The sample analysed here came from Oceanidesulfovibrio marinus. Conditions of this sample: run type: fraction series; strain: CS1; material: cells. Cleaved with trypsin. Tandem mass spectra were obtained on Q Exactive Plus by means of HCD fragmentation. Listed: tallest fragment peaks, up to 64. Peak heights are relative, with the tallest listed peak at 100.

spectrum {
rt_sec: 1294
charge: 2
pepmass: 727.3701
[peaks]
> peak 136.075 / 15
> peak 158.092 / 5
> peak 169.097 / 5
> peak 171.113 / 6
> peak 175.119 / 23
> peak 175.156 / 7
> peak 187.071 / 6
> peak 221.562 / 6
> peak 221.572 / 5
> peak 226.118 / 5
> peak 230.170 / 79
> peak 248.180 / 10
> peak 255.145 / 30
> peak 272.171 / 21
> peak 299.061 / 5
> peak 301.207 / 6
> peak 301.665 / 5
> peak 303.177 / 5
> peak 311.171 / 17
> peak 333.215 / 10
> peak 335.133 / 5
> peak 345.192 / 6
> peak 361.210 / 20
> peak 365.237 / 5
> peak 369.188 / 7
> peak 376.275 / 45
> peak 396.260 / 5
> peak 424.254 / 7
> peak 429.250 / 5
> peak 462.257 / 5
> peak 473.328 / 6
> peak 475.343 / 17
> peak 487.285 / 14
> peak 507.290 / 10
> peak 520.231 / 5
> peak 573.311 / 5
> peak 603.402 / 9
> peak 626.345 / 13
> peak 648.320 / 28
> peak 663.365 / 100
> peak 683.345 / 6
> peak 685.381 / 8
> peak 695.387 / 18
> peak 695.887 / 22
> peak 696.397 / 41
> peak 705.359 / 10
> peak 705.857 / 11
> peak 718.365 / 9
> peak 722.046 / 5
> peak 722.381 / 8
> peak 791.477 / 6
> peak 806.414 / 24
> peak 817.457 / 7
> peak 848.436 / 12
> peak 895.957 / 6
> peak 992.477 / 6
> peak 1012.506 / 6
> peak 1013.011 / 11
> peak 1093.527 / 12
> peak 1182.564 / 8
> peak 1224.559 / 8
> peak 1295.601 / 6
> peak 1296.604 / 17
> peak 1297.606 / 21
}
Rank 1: (tmt)-MTADTVYGNPR - confident, 99%
Modified residues: a TMT 6/10/11-plex tag on the N-terminus; Calculated mass: 1452.7234 Da; Error: +1.5 ppm; Intensity explained: 36%; Protein match: Elongation factor G (fusA, A0A6P1ZPD8); Protein's organism: Oceanidesulfovibrio marinus; Neutral mass: 1452.726 Da; Residues the ladder does not order: A3-D4, T5-V6, Y7-N9
Assigned peaks:
136.075,imm Y
158.092,y(1)-NH3
175.119,y(1)
230.170,intact tag
255.145,y(2)-NH3
272.171,y(2)
333.215,a(1)
335.133,YGN internal
361.210,b(1)
369.188,y(3)-NH3
462.257,b(2)
648.320,b(4)
718.365,parent-H2O 2+
806.414,y(7)
848.436,b(6)
992.477,y(9)
1093.527,y(10)
1182.564,b(9)